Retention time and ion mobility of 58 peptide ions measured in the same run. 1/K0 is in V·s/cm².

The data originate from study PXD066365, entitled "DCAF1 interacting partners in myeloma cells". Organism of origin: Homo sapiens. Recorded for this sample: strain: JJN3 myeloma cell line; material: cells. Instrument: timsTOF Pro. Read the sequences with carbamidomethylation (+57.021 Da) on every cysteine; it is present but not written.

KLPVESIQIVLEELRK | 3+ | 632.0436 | 99.0 min | 0.890
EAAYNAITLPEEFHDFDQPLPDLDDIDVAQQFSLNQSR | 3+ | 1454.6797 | 112.1 min | 1.219
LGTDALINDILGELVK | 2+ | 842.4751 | 117.2 min | 1.087
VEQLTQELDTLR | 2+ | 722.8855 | 85.2 min | 0.992
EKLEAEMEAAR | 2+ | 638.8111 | 43.1 min | 0.939
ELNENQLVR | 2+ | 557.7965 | 46.8 min | 0.863
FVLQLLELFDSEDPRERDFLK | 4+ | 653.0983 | 111.8 min | 0.879
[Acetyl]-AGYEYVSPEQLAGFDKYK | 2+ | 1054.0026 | 96.2 min | 1.204
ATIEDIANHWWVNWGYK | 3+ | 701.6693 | 107.2 min | 0.860
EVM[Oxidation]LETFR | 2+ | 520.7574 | 62.6 min | 0.869
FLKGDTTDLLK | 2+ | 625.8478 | 60.7 min | 0.914
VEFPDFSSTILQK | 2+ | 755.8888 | 96.3 min | 1.009
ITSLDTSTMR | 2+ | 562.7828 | 48.1 min | 0.849
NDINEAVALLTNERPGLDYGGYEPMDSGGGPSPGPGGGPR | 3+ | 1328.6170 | 102.7 min | 1.138
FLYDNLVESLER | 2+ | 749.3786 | 102.1 min | 1.005
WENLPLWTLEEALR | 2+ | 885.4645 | 112.9 min | 1.096
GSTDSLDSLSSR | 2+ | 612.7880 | 47.6 min | 0.900
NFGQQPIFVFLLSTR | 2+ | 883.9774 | 111.6 min | 1.092
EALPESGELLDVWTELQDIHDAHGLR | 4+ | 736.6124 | 108.3 min | 0.942
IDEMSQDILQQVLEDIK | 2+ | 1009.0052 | 114.2 min | 1.187
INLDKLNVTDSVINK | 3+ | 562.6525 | 76.9 min | 0.854
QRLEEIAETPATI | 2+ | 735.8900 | 73.6 min | 0.977
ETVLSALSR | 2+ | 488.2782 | 63.7 min | 0.820
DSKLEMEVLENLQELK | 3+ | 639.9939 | 102.8 min | 0.894
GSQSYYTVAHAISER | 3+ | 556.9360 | 58.8 min | 0.847
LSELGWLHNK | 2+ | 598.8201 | 62.7 min | 0.932
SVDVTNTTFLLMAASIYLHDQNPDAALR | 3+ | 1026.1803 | 113.1 min | 1.085
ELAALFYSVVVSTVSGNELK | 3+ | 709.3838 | 117.1 min | 1.015
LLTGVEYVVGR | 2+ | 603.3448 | 76.5 min | 0.892
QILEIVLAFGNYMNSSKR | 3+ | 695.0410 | 109.4 min | 0.995
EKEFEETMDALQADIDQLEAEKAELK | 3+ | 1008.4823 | 107.0 min | 1.073
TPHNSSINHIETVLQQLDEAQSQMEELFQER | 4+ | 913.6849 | 111.7 min | 0.935
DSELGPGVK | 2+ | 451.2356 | 37.3 min | 0.782
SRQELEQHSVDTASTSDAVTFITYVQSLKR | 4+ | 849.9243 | 93.4 min | 1.011
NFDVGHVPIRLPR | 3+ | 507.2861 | 73.7 min | 0.812
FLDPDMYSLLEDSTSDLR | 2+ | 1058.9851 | 108.8 min | 1.213
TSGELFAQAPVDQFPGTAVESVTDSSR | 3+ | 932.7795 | 98.5 min | 1.040
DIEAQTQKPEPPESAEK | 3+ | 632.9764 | 42.4 min | 0.816
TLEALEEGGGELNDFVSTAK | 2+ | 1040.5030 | 94.9 min | 1.181
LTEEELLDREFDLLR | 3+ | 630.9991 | 102.8 min | 0.849
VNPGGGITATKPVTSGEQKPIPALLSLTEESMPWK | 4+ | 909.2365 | 102.5 min | 0.976
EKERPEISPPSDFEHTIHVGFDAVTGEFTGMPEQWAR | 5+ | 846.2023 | 105.1 min | 1.062
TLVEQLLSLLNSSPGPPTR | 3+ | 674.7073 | 116.7 min | 0.913
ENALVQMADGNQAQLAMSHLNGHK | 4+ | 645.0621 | 81.0 min | 0.869
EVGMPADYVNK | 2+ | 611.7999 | 55.6 min | 0.894
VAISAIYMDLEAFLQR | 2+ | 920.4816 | 116.7 min | 1.224
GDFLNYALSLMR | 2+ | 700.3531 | 111.4 min | 0.993
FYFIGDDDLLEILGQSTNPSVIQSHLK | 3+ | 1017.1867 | 113.8 min | 1.082
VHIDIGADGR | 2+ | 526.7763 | 43.4 min | 0.840
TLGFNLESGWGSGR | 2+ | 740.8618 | 90.2 min | 0.991
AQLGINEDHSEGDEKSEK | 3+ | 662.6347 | 32.8 min | 0.846
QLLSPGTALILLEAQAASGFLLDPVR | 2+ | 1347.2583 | 119.0 min | 1.406
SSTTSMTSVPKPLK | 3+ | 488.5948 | 46.1 min | 0.813
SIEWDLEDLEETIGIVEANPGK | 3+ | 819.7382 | 115.1 min | 1.034
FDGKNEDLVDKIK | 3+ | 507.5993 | 50.9 min | 0.789
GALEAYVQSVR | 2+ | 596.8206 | 69.4 min | 0.922
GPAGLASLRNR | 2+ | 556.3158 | 53.0 min | 0.879
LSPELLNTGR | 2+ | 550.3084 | 59.4 min | 0.840